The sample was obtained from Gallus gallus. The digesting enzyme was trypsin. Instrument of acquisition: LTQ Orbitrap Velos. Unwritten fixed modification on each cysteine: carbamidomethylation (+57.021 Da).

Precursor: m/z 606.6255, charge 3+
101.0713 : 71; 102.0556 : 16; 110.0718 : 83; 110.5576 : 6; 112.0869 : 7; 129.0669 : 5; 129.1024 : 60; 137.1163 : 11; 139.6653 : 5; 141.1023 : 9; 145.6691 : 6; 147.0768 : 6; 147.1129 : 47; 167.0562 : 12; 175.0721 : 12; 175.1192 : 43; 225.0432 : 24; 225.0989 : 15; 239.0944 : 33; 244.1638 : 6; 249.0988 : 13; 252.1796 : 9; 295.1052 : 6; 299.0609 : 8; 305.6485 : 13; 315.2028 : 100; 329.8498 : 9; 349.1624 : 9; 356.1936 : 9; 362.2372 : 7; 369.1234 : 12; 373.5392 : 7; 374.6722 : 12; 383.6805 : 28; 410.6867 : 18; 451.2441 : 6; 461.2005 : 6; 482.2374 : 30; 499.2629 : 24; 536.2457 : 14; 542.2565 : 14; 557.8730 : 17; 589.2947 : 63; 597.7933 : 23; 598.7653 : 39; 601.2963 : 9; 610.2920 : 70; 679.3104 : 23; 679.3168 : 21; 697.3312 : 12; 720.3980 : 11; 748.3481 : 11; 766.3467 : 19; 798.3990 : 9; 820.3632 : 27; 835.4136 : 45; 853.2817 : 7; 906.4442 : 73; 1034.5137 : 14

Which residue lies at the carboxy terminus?
K, that is, lysine.

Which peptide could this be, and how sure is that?
1. HSVSAQSSQADTEQSKK, 0.99

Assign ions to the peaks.
imm(Q) 101.0713, imm(E) 102.0556, imm(H) 110.0718, y1-H2O 129.1024, y1 147.1129, b2 225.0989, b6 2+ 305.6485, b7 2+ 349.1624, y3 362.2372, b8-H2O 2+ 383.6805, b5 482.2374, b6 610.2920, b7-H2O 679.3168, b7 697.3312, y6 720.3980, b8-H2O 766.3467, y7 835.4136, y8 906.4442, y9 1034.5137

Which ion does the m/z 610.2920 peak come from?
What appears at m/z 610.2920 is b6, namely the first 6 residues (HSVSAQ), charge 1+.

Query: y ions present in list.
y1, y3, y6, y7, y8 and y9.

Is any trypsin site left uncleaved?
The peptide has 1, after K16.